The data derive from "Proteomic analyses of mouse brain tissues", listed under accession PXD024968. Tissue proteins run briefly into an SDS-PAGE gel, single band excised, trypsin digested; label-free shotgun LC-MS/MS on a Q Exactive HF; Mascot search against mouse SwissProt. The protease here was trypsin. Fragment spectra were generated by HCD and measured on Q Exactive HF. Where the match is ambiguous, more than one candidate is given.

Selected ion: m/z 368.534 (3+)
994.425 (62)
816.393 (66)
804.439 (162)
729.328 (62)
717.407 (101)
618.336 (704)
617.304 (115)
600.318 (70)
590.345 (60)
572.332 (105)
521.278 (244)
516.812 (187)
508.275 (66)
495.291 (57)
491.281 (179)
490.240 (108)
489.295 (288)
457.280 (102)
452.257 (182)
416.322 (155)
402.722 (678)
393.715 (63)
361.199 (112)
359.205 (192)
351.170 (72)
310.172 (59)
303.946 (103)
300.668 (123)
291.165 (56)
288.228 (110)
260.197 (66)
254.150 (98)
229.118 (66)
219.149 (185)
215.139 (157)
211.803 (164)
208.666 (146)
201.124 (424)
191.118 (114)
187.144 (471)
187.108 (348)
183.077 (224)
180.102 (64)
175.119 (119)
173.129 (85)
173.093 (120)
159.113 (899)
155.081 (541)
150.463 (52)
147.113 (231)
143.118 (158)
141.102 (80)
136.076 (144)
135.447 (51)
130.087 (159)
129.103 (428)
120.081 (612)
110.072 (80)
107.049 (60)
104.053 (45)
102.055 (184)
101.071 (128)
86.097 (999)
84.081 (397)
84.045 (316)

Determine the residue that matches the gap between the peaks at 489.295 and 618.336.
The gap comes to 129.041. The residue that fits is glutamate (E), residue mass 129.043.

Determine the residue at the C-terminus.
Lysine, symbol K.

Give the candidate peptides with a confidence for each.
EAVSVEWRK
Probability correct: 99%
Alternatives: none in contention

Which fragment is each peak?
m/z 147.113: y1
m/z 489.295: y3
m/z 618.336: y4
m/z 717.407: y5
m/z 359.205: y5^2
m/z 804.439: y6
m/z 402.722: y6^2
m/z 452.257: y7^2
m/z 129.103: y1-H2O
m/z 130.087: y1-NH3
m/z 300.668: y4-H2O^2
m/z 393.715: y6-H2O^2
m/z 183.077: b2-H2O
m/z 102.055: a1
m/z 173.093: a2
m/z 84.045: immonium E-H2O
m/z 84.081: immonium K-NH3

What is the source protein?
Obscurin (Obscn, A2AAJ9), residues 4950 to 4958.